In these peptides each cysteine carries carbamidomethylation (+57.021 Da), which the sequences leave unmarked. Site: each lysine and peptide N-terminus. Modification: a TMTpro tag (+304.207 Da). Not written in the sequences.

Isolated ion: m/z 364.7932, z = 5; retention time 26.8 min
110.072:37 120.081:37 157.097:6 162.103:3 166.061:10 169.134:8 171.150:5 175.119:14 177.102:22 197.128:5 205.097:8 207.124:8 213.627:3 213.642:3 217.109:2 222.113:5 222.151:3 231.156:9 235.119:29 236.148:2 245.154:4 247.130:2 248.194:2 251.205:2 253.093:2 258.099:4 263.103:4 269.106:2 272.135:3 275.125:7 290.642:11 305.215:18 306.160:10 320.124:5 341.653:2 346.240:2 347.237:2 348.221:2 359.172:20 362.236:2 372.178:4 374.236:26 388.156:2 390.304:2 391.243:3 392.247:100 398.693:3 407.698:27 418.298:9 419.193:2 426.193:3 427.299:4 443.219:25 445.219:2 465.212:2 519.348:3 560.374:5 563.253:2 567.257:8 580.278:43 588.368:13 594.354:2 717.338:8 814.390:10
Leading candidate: SPVVGFDPHHHMR
P(correct): 99%
Alternative assignments: -
Chemical formula: C75[13C]7H123N23[15N]2O20S
Mass error: +1.3 ppm
Explained intensity: 81%
Measured neutral mass: 1818.930 Da
Fragment assignments: 110.072 immonium H; 120.081 immonium F; 157.097 internal VG; 169.134 internal PV-28; 175.119 y1; 177.102 internal GF-28; 197.128 internal PV; 205.097 internal GF; 207.124 internal PH-28; 222.113 y3(2+); 235.119 internal PH; 247.130 internal HH-28; 263.103 internal FD; 269.106 internal HM; 272.135 y6(3+); 275.125 internal HH; 290.642 y4(2+); 305.215 cleaved tag; 306.160 y2; 320.124 internal GFD; 359.172 y5(2+); 372.178 internal PHH; 392.247 b1; 407.698 y6(2+); 419.193 internal VGFD; 426.193 y3-17; 443.219 y3; 465.212 y7(2+); 560.374 a3; 563.253 y4-17; 567.257 y9(2+); 580.278 y4; 588.368 b3; 717.338 y5; 814.390 y6

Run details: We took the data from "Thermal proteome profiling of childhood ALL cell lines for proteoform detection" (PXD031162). Taxon: Homo sapiens. Recorded for this sample: material: cells; health: childhood B cell precursor acute lymphoblastic leukemia; extract: soluble protein after heat treatment; fraction: 55. For digestion, trypsin was used. Spectra were recorded on Q Exactive HF using HCD fragmentation.